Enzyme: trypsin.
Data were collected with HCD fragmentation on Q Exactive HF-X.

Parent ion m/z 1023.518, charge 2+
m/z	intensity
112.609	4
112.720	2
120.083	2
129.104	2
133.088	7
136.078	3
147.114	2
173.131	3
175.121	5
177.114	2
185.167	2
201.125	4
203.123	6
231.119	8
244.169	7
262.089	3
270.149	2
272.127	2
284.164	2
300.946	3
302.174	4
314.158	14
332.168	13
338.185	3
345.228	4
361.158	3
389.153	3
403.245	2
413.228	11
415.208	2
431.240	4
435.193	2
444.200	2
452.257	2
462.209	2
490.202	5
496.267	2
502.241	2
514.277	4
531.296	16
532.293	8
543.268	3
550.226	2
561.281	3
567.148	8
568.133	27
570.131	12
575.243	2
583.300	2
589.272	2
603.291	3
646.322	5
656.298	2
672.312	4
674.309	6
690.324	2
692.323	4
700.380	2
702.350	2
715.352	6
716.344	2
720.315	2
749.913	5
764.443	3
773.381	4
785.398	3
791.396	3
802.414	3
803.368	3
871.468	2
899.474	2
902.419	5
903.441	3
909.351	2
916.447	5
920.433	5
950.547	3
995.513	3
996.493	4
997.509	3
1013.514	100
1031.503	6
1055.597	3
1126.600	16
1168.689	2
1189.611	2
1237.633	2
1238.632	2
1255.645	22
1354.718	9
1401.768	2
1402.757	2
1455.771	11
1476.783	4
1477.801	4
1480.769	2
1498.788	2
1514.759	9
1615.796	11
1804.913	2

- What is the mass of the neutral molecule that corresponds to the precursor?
  2045.021 Da, from (m/z − 1.00728) × 2.

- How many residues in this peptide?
  19 residues in total.

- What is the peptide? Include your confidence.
  MVTVTC(+57.02)VEIPNGVDGEAVR
How sure: very strong, 99%

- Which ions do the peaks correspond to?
  * 173.131 = internal-VT-CO
* 175.121 = y1
* 201.125 = internal-VT
* 203.123 = a2
* 231.119 = b2
* 262.089 = internal-TC(+57.02)
* 272.127 = internal-GVD
* 284.164 = internal-TVT-H2O
* 302.174 = internal-TVT
* 314.158 = b3-H2O
* 332.168 = b3
* 345.228 = y3
* 361.158 = internal-VTC(+57.02)
* 389.153 = internal-C(+57.02)VE
* 403.245 = a4
* 413.228 = b4-H2O
* 431.240 = b4
* 462.209 = internal-TVTC(+57.02)
* 490.202 = internal-TC(+57.02)VE
* 502.241 = internal-C(+57.02)VEI
* 514.277 = b5-H2O
* 531.296 = y5
* 532.293 = b5
* 646.322 = y6
* 674.309 = b6-H2O
* 692.323 = b6
* 773.381 = b7-H2O
* 791.396 = b7
* 802.414 = y8
* 902.419 = b8-H2O
* 920.433 = b8
* 996.493 = y10-NH3
* 1013.514 = y10
* 1126.600 = y11
* 1237.633 = y12-H2O
* 1238.632 = y12-H2O iso1
* 1255.645 = y12
* 1354.718 = y13
* 1514.759 = y14
* 1615.796 = y15

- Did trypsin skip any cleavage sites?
  No missed cleavages.